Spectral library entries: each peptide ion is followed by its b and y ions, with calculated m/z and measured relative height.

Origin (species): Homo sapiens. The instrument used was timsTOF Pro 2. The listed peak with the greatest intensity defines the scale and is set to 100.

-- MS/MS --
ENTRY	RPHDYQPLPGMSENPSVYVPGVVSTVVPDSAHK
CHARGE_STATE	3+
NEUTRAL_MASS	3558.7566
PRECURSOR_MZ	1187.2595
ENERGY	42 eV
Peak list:
[284.172, 35] <y2> | [399.188, 52] <b6++> | [442.241, 33] <y4> | [646.814, 47] <b11++> | [654.321, 82] <y6> |
[696.878, 47] <y14++> | [753.389, 100] <y7> | [797.369, 42] <b6> | [903.915, 44] <b16++> | [953.449, 92] <b17++> |
[953.505, 27] <y9> | [1007.506, 97] <b8> | [1034.981, 66] <b18++> | [1040.537, 25] <y10> | [1084.515, 35] <b19++> |
[1091.063, 55] <y21++> | [1139.605, 32] <y11> | [1292.620, 33] <b11> | [1295.695, 27] <y13> | [1392.748, 32] <y14>

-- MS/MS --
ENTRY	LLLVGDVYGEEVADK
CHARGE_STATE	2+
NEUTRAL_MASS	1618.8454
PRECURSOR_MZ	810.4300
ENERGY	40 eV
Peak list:
[227.175, 87] <b2> | [262.140, 51] <y2> | [333.177, 75] <y3> | [340.259, 52] <b3> | [432.245, 67] <y4> |
[439.328, 44] <b4> | [496.349, 46] <b5> | [561.288, 48] <y5> | [611.376, 100] <b6> | [690.330, 28] <y6> |
[710.445, 38] <b7> | [747.352, 67] <y7> | [910.415, 49] <y8> | [1009.484, 32] <y9> | [1181.532, 81] <y11> |
[1280.600, 49] <y12> | [1393.685, 45] <y13>

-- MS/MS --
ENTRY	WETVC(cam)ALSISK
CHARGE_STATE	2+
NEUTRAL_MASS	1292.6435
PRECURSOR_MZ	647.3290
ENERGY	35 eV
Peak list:
[234.145, 69] <y2> | [316.129, 67] <b2> | [417.177, 70] <b3> | [434.261, 71] <y4> | [516.245, 66] <b4> |
[547.345, 100] <y5> | [618.382, 58] <y6> | [778.413, 61] <y7> | [877.481, 59] <y8> | [978.529, 90] <y9> |
[1107.571, 52] <y10>